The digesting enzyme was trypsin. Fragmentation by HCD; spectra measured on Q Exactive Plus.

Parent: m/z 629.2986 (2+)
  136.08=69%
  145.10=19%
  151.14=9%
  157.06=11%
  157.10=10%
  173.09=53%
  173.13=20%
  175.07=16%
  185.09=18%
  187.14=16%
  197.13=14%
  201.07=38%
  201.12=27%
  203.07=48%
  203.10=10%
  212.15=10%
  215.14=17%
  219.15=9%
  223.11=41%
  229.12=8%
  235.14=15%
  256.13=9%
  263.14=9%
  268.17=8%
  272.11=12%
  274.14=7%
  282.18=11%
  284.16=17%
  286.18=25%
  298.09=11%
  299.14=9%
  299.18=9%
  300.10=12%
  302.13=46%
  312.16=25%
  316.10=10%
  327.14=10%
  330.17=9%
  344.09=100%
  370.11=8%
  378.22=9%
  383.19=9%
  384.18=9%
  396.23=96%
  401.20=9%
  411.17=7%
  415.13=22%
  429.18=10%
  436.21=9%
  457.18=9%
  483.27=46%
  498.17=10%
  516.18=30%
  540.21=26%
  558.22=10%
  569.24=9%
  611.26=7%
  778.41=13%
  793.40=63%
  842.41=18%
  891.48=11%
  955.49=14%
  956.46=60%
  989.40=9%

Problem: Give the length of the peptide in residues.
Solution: Residues: 11.

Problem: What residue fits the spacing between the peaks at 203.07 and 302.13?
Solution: Subtraction gives 99.06, which matches the residue mass of valine (V) (99.07).

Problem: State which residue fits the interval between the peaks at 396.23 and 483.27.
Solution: It works out to 87.04, which fits serine (S) (residue mass 87.03).

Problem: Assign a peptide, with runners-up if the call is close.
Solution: SDVYYFSPSGK(+8.01) (confidence 0.99)

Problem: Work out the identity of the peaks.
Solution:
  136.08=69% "imm Y"
  145.10=19% "?"
  151.14=9% "?"
  157.06=11% "?"
  157.10=10% "?"
  173.09=53% "?"
  173.13=20% "?"
  175.07=16% "a2"
  185.09=18% "?"
  187.14=16% "?"
  197.13=14% "?"
  201.07=38% "?"
  201.12=27% "?"
  203.07=48% "b2"
  203.10=10% "?"
  212.15=10% "y2"
  215.14=17% "?"
  219.15=9% "?"
  223.11=41% "?"
  229.12=8% "?"
  235.14=15% "?"
  256.13=9% "?"
  263.14=9% "?"
  268.17=8% "?"
  272.11=12% "?"
  274.14=7% "a3"
  282.18=11% "?"
  284.16=17% "?"
  286.18=25% "?"
  298.09=11% "?"
  299.14=9% "?"
  299.18=9% "y3"
  300.10=12% "?"
  302.13=46% "b3"
  312.16=25% "?"
  316.10=10% "?"
  327.14=10% "?"
  330.17=9% "?"
  344.09=100% "?"
  370.11=8% "?"
  378.22=9% "y4-H2O"
  383.19=9% "?"
  384.18=9% "?"
  396.23=96% "y4"
  401.20=9% "?"
  411.17=7% "?"
  415.13=22% "?"
  429.18=10% "?"
  436.21=9% "?"
  457.18=9% "?"
  483.27=46% "y5"
  498.17=10% "?"
  516.18=30% "?"
  540.21=26% "?"
  558.22=10% "?"
  569.24=9% "?"
  611.26=7% "?"
  778.41=13% "?"
  793.40=63% "y7"
  842.41=18% "?"
  891.48=11% "?"
  955.49=14% "?"
  956.46=60% "y8"
  989.40=9% "?"